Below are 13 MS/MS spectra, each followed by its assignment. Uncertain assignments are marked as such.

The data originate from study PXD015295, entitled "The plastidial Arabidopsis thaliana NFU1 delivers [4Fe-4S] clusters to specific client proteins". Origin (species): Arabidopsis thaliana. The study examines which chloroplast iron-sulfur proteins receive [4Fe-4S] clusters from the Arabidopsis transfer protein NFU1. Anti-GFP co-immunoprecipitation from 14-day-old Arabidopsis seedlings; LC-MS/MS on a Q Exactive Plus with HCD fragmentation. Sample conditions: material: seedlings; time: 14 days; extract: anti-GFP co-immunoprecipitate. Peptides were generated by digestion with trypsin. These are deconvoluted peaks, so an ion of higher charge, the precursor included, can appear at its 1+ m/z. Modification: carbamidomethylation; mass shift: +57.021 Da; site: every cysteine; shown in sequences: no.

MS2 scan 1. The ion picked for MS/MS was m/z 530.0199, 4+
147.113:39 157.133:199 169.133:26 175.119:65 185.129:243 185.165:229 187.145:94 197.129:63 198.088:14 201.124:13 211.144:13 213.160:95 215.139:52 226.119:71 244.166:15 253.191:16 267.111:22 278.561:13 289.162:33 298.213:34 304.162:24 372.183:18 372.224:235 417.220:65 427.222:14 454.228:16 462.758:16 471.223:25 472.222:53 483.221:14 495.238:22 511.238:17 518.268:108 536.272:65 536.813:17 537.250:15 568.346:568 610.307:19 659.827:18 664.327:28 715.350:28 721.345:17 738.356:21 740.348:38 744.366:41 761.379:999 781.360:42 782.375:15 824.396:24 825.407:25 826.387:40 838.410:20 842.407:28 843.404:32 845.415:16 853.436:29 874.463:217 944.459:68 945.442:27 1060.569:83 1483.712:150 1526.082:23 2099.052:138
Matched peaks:
mz,ion
175.119,y1 +R
289.162,y2 +N
417.220,y3 +Q
518.268,y4 +T
659.827,y11(2+)
781.360,y13(2+) +DQ
845.415,y14(2+) +K
610.307,b16(3+)
198.088,b2-H2O
1483.712,b13-NH3
842.407,b15-NH3(2+)
Best hit: QSIVKDQSDREVDVTQNR
Match confidence: good
PTMs: none | Calculated monoisotopic mass: 2116.0509 Da | Backbone bonds with an ion: 7 of 17 | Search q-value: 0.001

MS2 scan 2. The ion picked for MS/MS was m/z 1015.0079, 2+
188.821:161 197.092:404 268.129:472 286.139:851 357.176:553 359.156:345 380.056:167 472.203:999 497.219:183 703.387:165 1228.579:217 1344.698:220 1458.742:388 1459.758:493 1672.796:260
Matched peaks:
mz,ion
1458.742,y13
286.139,b3 +[+42.0106]-ATA
357.176,b4 +A
472.203,b5 +D
197.092,b2-H2O
268.129,b3-H2O
359.156,int(TAAD)
Best hit: [+42.0106]-ATAADVDAEIQQALTNEVK
Match confidence: good
PTMs: acetylation on the N-terminus | Calculated monoisotopic mass: 2028.0011 Da | Backbone bonds with an ion: 4 of 18 | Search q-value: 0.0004 | Protein match: Small ribosomal subunit protein uS7y (RPS5B, P51427)

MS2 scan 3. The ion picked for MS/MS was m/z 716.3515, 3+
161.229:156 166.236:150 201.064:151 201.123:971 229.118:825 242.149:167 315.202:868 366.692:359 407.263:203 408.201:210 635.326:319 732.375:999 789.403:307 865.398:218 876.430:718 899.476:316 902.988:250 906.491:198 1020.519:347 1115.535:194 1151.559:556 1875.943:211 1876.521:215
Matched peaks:
mz,ion
635.326,y6
732.375,y7 +P
366.692,y7(2+)
789.403,y8 +G
876.430,y9 +S
1151.559,y12 +SST
865.398,b8-H2O
Best hit: TSYGFDVLLSSTSGPAFNAGR
Match confidence: good
PTMs: none | Calculated monoisotopic mass: 2146.0331 Da | Backbone bonds with an ion: 5 of 20 | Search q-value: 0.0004

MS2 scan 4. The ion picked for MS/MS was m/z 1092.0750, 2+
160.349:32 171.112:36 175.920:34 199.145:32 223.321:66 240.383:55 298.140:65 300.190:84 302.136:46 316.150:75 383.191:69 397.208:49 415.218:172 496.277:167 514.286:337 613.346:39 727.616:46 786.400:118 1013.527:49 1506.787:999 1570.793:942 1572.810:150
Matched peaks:
mz,ion
1013.527,y8
1570.793,y13
199.145,b2 +VV
514.286,b5 +DSL
613.346,b6 +V
1506.787,y13-CH4SO
383.191,b4-H2O
496.277,b5-H2O
298.140,int(DSL-H2O)
300.190,int(SLV)
302.136,int(VDS)
316.150,int(DSL)
415.218,int(VDSL)
Best hit: VVDSLVPLAEM[+15.9949]FQYVSTLR
Match confidence: tentative

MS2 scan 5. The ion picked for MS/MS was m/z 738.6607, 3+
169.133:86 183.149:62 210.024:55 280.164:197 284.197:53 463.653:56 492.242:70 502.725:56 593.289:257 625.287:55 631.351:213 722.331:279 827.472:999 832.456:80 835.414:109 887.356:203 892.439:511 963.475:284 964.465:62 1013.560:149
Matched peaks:
mz,ion
492.242,y4
593.289,y5 +T
722.331,y6 +E
835.414,y7 +L
892.439,y8 +G
963.475,y9 +A
Best hit: NAVDM[+15.9949]ALADSSCAGLETTESR
Match confidence: good
PTMs: oxidation on M5 | Calculated monoisotopic mass: 2212.9576 Da | Backbone bonds with an ion: 6 of 20 | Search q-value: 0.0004

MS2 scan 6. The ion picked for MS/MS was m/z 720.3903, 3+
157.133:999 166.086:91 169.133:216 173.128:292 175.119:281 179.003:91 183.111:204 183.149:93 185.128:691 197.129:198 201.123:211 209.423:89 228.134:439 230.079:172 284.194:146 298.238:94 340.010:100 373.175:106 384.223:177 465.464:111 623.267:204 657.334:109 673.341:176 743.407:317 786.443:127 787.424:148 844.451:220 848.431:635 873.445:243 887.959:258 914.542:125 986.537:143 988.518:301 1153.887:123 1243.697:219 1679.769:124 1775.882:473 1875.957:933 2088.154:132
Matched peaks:
mz,ion
786.443,y8
914.542,y9 +K
1243.697,y12 +SLE
743.407,y14(2+) +EI
844.451,y16(2+) +SD
887.959,y17(2+) +S
1875.957,y18 +T
185.128,b2 +AL
284.194,b3 +V
157.133,a2
173.128,int(VT-CO)
183.111,int(VT-H2O)
201.123,int(VT)
228.134,int(LN)
Best hit: ALVTSSDEISLEKLNGANGLK
Match confidence: good
PTMs: none | Calculated monoisotopic mass: 2158.1481 Da | Backbone bonds with an ion: 8 of 20 | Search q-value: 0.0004

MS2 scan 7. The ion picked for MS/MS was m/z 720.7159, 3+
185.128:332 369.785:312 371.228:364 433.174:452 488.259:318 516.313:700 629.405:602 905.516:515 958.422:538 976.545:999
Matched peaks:
mz,ion
516.313,y5
629.405,y6 +I
905.516,y8 +EF
976.545,y9 +A
958.422,b9
371.228,y3-NH3
185.128,int(LA)
433.174,int(PYGD)
Best hit: ISNPYGDPNILAEFIAGQLK
Match confidence: good
PTMs: none | Calculated monoisotopic mass: 2159.1263 Da | Backbone bonds with an ion: 5 of 19 | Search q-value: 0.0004 | Protein match: Small ribosomal subunit protein uS3c (rps3, P56798)

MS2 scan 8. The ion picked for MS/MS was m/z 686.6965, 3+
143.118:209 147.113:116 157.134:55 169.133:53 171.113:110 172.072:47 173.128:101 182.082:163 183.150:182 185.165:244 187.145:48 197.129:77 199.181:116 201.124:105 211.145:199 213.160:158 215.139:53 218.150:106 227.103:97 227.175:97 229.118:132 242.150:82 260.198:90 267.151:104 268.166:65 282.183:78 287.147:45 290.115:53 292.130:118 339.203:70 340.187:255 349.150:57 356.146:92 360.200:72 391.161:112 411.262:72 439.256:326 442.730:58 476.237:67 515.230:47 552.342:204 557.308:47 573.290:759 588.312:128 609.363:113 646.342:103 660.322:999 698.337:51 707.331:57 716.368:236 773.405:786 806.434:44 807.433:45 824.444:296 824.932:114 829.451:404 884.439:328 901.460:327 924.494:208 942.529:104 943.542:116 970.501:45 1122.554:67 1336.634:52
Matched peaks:
mz,ion
147.113,y1 +K
218.150,y2 +A
476.237,y4 +EE
573.290,y5 +P
287.147,y5(2+)
660.322,y6 +S
773.405,y7 +I
901.460,y8 +Q
1336.634,y12
171.113,b2 +GL
268.166,b3 +P
609.363,b6 +LEV
201.124,y2-NH3
884.439,y8-NH3
143.118,a2
172.072,int(NG)
183.150,int(LP-CO)
185.165,int(VI-CO)
187.145,int(IT-CO)
197.129,int(IT-H2O)
211.145,int(LP)
213.160,int(VI)
215.139,int(IT)
227.103,int(PE)
229.118,int(EV)
242.150,int(QI)
292.130,int(YQ)
340.187,int(PLE)
349.150,int(GYQ)
356.146,int(PEE)
439.256,int(PLEV)
552.342,int(PLEVI)
Best hit: GLPLEVITNGYQISPEEAK
Match confidence: firm
PTMs: none | Calculated monoisotopic mass: 2057.0681 Da | Backbone bonds with an ion: 11 of 18 | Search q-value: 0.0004 | Protein match: 12S seed storage protein CRB (CRB, P15456)

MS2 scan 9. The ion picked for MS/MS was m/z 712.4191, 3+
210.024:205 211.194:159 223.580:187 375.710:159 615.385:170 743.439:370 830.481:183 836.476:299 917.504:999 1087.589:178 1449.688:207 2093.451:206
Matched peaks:
mz,ion
615.385,y7
743.439,y9 +GA
830.481,y10 +S
917.504,y11 +S
1087.589,y13 +GI
836.476,b8
Best hit: [-17.0265]-QLALKEGLLVGISSGAAAAAAIK
Match confidence: good
PTMs: cyclisation to pyroglutamate on the N-terminus | Calculated monoisotopic mass: 2134.2362 Da | Backbone bonds with an ion: 6 of 22 | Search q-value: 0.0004

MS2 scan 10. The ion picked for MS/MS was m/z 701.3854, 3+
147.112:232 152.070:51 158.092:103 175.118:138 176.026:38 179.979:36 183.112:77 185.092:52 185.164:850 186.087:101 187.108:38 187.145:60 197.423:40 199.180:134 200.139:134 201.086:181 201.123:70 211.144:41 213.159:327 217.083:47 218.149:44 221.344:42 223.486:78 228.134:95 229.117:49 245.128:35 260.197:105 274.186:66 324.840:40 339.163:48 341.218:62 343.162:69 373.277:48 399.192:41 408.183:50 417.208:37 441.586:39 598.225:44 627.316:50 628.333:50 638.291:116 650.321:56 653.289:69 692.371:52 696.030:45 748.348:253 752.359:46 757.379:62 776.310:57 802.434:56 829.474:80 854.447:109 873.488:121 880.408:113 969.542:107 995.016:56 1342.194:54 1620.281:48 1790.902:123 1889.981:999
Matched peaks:
mz,ion
147.112,y1 +K
260.197,y2 +L
373.277,y3 +I
187.145,y3(2+)
873.488,y7
1790.902,y15
1889.981,y16 +V
995.016,y17(2+) +V
213.159,b2 +LV
969.542,b9
185.164,a2
183.112,int(SL-H2O)
187.108,int(VS)
201.123,int(SL)
Best hit: LVVSLRGDEPYEELEILK
Match confidence: good
PTMs: none | Calculated monoisotopic mass: 2101.1307 Da | Backbone bonds with an ion: 8 of 17 | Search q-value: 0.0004

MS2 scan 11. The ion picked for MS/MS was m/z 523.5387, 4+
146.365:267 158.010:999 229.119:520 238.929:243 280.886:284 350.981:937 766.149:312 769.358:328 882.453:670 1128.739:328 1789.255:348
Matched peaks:
mz,ion
769.358,y6
882.453,y7 +L
229.119,b2 +ID
Best hit: IDALNENKVLVLDTDYKK
Match confidence: tentative

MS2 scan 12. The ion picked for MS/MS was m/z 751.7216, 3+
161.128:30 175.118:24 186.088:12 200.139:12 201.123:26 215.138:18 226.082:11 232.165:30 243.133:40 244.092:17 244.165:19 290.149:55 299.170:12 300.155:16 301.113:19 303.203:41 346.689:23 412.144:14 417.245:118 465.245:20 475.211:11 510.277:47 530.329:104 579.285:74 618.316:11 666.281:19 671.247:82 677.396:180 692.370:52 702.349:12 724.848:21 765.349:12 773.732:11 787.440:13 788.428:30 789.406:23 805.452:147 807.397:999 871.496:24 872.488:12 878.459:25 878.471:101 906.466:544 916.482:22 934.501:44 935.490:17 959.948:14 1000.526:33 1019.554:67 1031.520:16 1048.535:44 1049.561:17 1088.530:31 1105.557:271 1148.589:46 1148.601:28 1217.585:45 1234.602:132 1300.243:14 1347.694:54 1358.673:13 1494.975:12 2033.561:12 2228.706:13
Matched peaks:
mz,ion
175.118,y1 +R
290.149,y2 +D
906.466,y7
1019.554,y8 +I
510.277,y8(2+)
215.138,b2 +TL
789.406,b8
1234.602,b12
1347.694,b13 +I
1217.585,b12-NH3
1031.520,b19-NH3(2+)
Best hit: TLSVASETNPHPIDQLLFDR
Match confidence: good
PTMs: none | Calculated monoisotopic mass: 2252.1437 Da | Backbone bonds with an ion: 6 of 19 | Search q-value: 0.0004

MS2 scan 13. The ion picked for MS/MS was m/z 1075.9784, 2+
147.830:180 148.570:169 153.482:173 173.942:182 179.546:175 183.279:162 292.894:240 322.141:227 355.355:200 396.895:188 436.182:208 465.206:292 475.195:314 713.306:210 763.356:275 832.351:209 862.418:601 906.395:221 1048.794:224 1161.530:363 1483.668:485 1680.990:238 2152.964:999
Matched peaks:
mz,ion
832.351,y9
763.356,b7
862.418,b8 +V
1161.530,b13
906.395,b21(2+)
322.141,y3-H2O
436.182,y5-H2O
Best hit: TTAHNTHVGGGGATGYGTGGGYTG
Match confidence: tentative